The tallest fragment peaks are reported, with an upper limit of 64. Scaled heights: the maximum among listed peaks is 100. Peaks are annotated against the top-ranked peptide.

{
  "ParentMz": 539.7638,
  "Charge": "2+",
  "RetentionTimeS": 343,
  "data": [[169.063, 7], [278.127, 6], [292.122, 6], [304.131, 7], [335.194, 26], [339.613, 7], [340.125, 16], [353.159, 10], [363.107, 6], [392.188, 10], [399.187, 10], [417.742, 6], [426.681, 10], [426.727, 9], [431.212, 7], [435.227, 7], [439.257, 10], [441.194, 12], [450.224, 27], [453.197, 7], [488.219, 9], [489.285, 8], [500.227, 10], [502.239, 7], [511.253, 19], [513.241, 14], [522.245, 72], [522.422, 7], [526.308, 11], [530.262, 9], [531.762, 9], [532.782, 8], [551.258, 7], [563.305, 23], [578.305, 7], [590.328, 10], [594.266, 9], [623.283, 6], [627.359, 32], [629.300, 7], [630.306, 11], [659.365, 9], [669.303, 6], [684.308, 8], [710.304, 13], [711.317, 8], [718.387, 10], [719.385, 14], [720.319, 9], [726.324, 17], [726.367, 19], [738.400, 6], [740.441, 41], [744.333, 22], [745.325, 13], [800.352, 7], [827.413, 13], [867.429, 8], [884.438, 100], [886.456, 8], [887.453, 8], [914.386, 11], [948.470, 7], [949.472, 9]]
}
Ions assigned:
335.194  y3+ +STK
450.224  y4+ +D
563.305  y5+ +L
726.367  y6+ +Y
827.413  y7+ +T
884.438  y8+ +G
511.253  y9++ +H
353.159  b4+
629.300  b6+ +YL
744.333  b7+ +D
502.239  y9-H2O++
726.324  b7-H2O+
435.227  internal GTYL
Proposed peptide: GHGTYLDSTK
Assignment confidence: 99%
PTMs: none | Chemical formula: C46H71N13O17 | Calculated mass: 1077.5091 Da | Share of listed intensity explained: 34% | Bonds covered: 7 of 9 | Precursor neutral mass: 1077.513 Da | Order not fixed by the main ion series: S8-K10

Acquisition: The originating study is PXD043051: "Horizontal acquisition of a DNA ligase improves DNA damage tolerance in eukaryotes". Species: Adineta vaga. The protease used was trypsin. What were the spectra measured on? timsTOF Pro.